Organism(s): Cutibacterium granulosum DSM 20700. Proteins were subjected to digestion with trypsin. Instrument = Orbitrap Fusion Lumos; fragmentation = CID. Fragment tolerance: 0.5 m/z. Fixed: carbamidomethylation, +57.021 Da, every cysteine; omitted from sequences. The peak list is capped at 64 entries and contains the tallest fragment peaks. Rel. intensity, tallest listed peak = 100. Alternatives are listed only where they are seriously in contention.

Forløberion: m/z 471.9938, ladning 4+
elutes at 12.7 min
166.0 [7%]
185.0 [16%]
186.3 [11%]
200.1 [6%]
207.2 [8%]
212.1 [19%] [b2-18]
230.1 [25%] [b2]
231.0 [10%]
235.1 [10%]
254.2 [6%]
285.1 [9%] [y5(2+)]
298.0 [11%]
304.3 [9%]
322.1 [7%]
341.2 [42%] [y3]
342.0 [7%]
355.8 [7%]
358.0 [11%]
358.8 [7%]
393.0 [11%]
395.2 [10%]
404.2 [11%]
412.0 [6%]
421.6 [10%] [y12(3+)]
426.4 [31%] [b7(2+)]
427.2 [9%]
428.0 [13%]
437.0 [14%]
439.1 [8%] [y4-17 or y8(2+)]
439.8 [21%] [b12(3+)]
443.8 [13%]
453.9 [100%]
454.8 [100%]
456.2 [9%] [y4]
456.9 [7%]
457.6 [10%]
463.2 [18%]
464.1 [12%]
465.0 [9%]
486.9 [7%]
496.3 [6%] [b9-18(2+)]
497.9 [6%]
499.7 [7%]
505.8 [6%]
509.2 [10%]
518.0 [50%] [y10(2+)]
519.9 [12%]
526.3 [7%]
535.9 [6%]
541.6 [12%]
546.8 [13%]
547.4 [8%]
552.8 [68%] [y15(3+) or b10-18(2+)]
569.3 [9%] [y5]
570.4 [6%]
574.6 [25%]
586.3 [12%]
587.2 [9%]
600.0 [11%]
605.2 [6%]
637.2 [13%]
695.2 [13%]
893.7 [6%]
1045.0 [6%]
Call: TKPHCNIGTIGHIDHGK (confident, 99%)
Molecular formula: C80H129N27O24S
Calculated monoisotopic mass: 1883.9424 Da
Precursor mass error: +1.9 ppm
Explained intensity: 31%
Bonds covered: 6 of 16
From protein: Elongation factor Tu (tuf, U1G9Y4)
Protein positions: 9-25
Organism: Cutibacterium granulosum
Neutral mass: 1883.946 Da